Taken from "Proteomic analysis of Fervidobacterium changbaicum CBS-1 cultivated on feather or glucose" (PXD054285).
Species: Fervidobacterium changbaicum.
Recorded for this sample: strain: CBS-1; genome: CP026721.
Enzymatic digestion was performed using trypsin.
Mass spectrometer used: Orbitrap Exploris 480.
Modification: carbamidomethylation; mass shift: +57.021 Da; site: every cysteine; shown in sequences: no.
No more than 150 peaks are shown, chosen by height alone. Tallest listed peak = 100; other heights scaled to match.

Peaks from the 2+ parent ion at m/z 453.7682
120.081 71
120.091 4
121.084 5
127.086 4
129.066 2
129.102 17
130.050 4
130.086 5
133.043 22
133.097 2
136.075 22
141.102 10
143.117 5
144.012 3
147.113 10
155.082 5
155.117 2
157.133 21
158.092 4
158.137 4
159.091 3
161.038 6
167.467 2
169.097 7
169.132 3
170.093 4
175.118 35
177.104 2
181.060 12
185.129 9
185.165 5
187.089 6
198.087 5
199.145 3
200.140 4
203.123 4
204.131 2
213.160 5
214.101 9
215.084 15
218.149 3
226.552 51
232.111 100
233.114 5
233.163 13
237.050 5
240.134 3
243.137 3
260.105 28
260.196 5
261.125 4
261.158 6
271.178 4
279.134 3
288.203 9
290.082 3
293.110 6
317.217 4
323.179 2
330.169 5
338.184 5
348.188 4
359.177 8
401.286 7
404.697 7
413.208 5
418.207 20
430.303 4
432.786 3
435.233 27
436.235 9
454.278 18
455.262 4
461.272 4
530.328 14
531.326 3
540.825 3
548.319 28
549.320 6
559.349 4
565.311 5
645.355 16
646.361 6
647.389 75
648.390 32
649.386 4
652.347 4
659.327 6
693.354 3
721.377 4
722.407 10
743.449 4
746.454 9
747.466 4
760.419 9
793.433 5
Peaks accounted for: 147.113 y1 +K, 218.149 y2 +A, 317.217 y3 +V, 430.303 y4 +I, 559.349 y5 +E, 722.407 y6 +Y, 793.433 y7 +A, 185.129 b2 +LA, 348.188 b3 +Y, 760.419 b7, 129.102 y1-18, 130.086 y1-17, 200.140 y2-18, 157.133 a2, 136.075 Imm-Y, 158.137 a2 13C
Plausible peptides:
1. LAYEIVAK - probable, 90%
PTMs: none
Chemical formula: C43H71N9O12
Error: -0.4 ppm
Backbone bonds with an ion: 7 of 7
Species: Fervidobacterium changbaicum
Neutral mass: 905.522 Da
Residues the ladder does not order: none